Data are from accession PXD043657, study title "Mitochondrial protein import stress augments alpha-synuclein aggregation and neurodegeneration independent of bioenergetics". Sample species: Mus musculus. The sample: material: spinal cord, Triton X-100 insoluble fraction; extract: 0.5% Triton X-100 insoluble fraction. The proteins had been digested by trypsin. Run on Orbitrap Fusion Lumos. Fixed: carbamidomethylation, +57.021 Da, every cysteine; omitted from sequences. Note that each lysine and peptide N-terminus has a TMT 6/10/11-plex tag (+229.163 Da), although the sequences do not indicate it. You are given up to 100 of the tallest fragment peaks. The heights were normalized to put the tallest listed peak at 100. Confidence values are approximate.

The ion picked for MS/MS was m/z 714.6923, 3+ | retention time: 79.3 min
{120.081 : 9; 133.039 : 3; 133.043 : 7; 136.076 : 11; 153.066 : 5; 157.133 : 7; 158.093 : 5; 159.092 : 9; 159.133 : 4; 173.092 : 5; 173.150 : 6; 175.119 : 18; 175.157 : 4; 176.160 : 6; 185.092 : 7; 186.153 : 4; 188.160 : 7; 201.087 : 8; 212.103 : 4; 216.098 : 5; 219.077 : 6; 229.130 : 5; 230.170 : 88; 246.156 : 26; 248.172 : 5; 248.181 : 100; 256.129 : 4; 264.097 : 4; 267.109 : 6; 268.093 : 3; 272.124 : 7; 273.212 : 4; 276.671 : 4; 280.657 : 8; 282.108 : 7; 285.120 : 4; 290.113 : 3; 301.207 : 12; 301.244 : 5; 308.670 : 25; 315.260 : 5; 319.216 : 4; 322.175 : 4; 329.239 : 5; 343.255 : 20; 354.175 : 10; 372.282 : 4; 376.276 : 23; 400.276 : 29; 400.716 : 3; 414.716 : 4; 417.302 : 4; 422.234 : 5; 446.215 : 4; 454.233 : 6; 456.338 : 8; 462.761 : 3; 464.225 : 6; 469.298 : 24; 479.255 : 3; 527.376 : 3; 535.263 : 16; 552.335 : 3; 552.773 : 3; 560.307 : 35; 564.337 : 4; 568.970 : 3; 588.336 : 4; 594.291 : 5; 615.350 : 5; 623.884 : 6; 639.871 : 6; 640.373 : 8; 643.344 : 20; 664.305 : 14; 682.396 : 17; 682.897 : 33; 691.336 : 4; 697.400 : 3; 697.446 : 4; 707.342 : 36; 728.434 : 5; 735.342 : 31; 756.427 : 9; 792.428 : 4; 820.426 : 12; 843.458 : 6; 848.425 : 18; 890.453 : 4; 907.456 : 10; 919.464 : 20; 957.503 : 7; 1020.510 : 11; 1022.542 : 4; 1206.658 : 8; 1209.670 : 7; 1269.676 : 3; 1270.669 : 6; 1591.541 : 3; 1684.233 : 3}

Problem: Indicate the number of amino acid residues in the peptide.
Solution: 17 residues long.

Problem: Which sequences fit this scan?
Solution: AVCM[Oxidation]LSNTTAIAEAW[Dioxidation]AR [90%]

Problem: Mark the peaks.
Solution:
  133.04 immonium C(cam)
  158.09 y1-NH3
  159.09 immonium W
  175.12 y1
  229.13 y2-NH3
  230.17 whole tag
  246.16 y2
  272.12 AEA internal
  273.21 a1
  301.21 b1
  372.28 a2
  400.28 b2
  446.22 y3-H2O
  464.23 y3
  535.26 y4
  552.77 y10-NH3^2
  560.31 b3
  643.34 b4-CH4SO
  664.31 y5
  707.34 b4
  735.34 y6
  756.43 b5-CH4SO
  792.43 a5
  820.43 b5
  843.46 b6-CH4SO
  848.43 y7
  907.46 b6
  919.46 y8
  957.50 b7-CH4SO
  1020.51 y9

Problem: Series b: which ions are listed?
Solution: b1, b2, b3, b4, b5 and b6.

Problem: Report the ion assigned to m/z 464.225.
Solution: m/z 464.225: y3, the last 3 residues (WAR), charge 1+.

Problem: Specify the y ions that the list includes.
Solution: y1, y2, y3, y4, y5, y6, y7, y8 and y9.